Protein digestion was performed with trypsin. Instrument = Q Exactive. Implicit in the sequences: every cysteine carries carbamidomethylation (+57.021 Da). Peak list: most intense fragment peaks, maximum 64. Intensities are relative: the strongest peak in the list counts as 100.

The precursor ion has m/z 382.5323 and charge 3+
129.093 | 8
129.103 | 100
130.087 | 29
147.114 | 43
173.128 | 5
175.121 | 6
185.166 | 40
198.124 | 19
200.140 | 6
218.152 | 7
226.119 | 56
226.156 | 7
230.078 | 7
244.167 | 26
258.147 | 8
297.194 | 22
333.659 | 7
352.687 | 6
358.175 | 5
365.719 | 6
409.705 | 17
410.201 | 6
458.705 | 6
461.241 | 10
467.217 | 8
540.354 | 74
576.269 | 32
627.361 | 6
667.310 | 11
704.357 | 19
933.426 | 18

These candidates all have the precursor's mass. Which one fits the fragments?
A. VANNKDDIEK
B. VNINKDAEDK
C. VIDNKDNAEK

Candidate C. How many b and y ions does each candidate match? 1 for A, 2 for B and 8 for C.

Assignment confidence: almost certain
Peak labels:
m/z 129.103: y1-H2O
m/z 130.087: y1-NH3
m/z 147.114: y1
m/z 185.166: a2
m/z 258.147: y2-H2O
m/z 352.687: y6++
m/z 358.175: int. DNK
m/z 409.705: y7++
m/z 458.705: y8-NH3++
m/z 461.241: y4
m/z 467.217: y8++
m/z 576.269: y5
m/z 704.357: y6
m/z 933.426: y8